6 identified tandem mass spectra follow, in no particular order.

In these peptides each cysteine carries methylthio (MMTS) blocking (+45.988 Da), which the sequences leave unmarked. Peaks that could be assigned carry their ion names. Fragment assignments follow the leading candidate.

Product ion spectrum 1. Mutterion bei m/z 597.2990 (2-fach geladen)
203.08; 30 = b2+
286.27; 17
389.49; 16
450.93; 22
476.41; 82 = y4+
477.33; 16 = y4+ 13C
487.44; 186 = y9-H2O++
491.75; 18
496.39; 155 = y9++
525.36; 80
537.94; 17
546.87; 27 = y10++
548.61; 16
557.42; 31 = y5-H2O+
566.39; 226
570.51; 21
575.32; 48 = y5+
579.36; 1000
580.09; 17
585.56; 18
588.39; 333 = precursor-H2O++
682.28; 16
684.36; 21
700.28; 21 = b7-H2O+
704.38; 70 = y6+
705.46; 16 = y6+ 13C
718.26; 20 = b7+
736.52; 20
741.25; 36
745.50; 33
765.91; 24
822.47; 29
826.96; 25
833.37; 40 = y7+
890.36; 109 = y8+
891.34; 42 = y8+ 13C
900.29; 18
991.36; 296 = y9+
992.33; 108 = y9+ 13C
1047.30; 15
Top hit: TTTGEEVSLEK
ID confidence: secure
Competing matches: none
Elemental formula: C49H84N12O22

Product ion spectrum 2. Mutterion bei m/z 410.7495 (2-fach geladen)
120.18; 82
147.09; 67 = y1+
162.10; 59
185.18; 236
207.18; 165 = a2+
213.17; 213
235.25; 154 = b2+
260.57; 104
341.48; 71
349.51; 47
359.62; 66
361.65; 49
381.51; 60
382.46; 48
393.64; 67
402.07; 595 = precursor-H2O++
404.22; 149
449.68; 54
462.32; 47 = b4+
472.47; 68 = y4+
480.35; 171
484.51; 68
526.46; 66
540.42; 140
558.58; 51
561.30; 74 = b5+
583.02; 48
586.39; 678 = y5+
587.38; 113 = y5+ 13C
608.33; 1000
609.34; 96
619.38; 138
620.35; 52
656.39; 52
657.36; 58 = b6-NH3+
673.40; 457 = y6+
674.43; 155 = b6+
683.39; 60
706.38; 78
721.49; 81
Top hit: FSNLVLK
ID confidence: secure
Competing matches: none
Elemental formula: C39H65N9O10

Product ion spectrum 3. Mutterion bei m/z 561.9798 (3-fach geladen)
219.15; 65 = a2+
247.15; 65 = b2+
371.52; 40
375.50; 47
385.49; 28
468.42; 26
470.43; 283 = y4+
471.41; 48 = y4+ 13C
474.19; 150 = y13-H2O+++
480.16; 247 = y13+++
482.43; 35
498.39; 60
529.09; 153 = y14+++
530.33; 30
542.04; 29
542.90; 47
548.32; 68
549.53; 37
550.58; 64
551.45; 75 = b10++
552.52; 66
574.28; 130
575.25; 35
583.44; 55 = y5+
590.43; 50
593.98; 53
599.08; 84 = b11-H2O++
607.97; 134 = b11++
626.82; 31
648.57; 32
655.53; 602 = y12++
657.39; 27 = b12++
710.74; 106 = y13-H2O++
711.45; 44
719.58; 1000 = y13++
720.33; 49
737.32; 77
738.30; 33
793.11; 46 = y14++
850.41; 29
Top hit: VFQGNRPTNSIVVPR
ID confidence: secure
Competing matches: none
Elemental formula: C74H122N24O21

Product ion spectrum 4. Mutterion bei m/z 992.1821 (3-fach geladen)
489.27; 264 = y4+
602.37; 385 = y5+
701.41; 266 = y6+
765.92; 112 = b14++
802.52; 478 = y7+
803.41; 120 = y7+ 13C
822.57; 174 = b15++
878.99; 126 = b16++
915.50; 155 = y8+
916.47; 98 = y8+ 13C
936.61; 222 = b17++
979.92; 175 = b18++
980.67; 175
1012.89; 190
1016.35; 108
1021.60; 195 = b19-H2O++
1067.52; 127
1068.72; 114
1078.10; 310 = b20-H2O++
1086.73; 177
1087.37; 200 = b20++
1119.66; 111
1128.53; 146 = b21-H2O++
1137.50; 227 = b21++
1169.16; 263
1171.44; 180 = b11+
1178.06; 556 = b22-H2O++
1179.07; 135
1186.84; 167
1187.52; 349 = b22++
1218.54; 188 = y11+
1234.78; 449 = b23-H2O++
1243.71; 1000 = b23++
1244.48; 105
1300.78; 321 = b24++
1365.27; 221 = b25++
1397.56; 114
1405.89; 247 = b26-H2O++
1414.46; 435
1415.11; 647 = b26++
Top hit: EIDADKSVEALTEELLDSTLTVINEVK
ID confidence: secure
Competing matches: none
Elemental formula: C128H216N30O50

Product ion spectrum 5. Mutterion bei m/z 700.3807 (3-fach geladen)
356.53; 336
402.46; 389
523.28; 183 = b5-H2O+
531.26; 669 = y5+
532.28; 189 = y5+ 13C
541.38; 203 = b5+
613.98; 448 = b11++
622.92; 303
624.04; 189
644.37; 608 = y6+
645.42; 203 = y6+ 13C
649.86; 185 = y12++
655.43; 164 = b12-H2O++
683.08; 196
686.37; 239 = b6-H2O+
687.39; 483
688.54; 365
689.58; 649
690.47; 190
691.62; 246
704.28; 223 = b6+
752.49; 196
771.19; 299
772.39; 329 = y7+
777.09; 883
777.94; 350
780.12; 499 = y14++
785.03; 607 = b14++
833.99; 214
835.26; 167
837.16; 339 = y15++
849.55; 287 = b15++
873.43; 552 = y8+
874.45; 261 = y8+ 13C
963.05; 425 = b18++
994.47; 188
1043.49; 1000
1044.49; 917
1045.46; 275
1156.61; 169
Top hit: EALLNYPPTQVTQIEGGLR
ID confidence: probable
Competing matches: none
Elemental formula: C93H151N25O30

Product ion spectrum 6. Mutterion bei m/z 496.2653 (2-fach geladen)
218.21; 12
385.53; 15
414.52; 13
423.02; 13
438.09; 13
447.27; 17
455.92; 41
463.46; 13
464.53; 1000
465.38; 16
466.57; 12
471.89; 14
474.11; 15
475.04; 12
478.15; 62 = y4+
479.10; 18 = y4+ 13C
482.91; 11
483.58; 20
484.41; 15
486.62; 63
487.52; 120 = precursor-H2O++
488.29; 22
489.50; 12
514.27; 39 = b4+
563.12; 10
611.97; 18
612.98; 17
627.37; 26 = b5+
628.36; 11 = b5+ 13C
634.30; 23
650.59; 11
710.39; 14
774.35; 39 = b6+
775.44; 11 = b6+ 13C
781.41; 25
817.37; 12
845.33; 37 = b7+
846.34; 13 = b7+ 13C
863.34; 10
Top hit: RVEELM[+15.9949]AK
ID confidence: secure
Competing matches: none
Elemental formula: C41H74N12O14S

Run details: Organism: Bemisia tabaci. Digestion: trypsin. Spectrometer: LTQ Orbitrap Velos. The fragment scans are low resolution (about ±0.5 m/z).